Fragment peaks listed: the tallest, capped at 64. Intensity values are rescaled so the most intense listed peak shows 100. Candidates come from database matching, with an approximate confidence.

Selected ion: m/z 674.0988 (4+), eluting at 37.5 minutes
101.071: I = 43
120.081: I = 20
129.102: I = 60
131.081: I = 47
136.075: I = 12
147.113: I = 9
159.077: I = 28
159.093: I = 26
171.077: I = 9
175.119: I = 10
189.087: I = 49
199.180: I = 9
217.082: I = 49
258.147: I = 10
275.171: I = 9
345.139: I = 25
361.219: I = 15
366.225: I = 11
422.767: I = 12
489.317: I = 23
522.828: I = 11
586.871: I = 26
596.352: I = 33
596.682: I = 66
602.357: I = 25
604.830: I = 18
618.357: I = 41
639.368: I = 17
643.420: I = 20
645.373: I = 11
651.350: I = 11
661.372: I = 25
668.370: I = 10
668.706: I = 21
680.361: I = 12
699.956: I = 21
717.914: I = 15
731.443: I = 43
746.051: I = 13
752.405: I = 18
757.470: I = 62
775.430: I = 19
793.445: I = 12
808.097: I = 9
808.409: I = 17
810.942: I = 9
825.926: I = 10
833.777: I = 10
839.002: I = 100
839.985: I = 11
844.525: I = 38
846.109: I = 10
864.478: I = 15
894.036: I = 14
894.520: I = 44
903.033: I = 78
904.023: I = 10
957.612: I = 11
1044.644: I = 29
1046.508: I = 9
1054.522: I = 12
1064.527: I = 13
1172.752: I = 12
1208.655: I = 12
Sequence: SALWKDEENADIITDKAIEYIQK
Confidence: confident
PTMs: none
Precursor mass error: +2.4 ppm
Source protein: Sulfatase (Amuc_0121, B2ULS2)
Protein positions: 238-260
Protein's organism: Akkermansia muciniphila
Measured neutral mass: 2692.366 Da
Residues the ladder does not order: S1-A2, L3-W4, D6-N9, T14-K16, E19-I21
Assigned peaks: 147.113 = y1, 275.171 = y2, 680.361 = y5, 793.445 = y6, 864.478 = y7, 1208.655 = y10, 604.830 = y10^2+, 661.372 = y11^2+, 717.914 = y12^2+, 775.430 = y13^2+, 810.942 = y14^2+, 1054.522 = y18^2+, 746.051 = y19^3+, 159.077 = b2, 129.102 = y1-H2O, 258.147 = y2-NH3, 131.081 = a2, 101.071 = Imm-Q, 136.075 = Imm-Y, 159.093 = Imm-W
Probable second peptide in the scan: SEQYDLLKSILLEKSVR, 3+, precursor 674.38. Ions: 175.119 = y1, 217.082 = b2, 345.139 = b3, 361.219 = y3, 489.317 = y4, 618.357 = y5, 731.443 = y6, 844.525 = y7, 957.612 = y8, 1044.644 = y9, 1064.527 = b9

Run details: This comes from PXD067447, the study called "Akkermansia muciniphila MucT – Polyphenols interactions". The sample originates from Akkermansia muciniphila ATCC BAA-835. Sample details: strain: MucT (ATCC BAA-835); material: cells; medium: basal medium; treatment: vehicle control; time: 21 h. Digestion of the proteins employed trypsin. Precursors were fragmented using HCD; instrument: Orbitrap Exploris 480.